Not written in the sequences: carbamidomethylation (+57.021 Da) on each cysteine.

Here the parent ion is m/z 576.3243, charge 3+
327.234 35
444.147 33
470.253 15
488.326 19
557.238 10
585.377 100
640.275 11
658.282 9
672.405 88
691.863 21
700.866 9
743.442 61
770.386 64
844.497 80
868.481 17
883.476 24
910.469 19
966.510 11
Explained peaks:
327.234 b3
488.326 y4
557.238 internal-PCGEL
585.377 y5
672.405 y6
691.863 y13-18^2
700.866 y13^2
743.442 y7
770.386 b7
844.497 y8
883.476 b8
966.510 b9-18
Peptide candidates:
- KVVPCGELTASPSLLR - very likely, 90%
Formula: C75H131N21O23S; Calculated mass: 1725.9447 Da; Backbone bonds with an ion: 7 of 15; Protein's organism: Arabidopsis thaliana; Observed mass: 1725.951 Da

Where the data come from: This sample is of Arabidopsis thaliana origin. The sample: material: rosette leaf, StrepTactin affinity eluate. Digested with trypsin. The mass spectrometer was Q Exactive.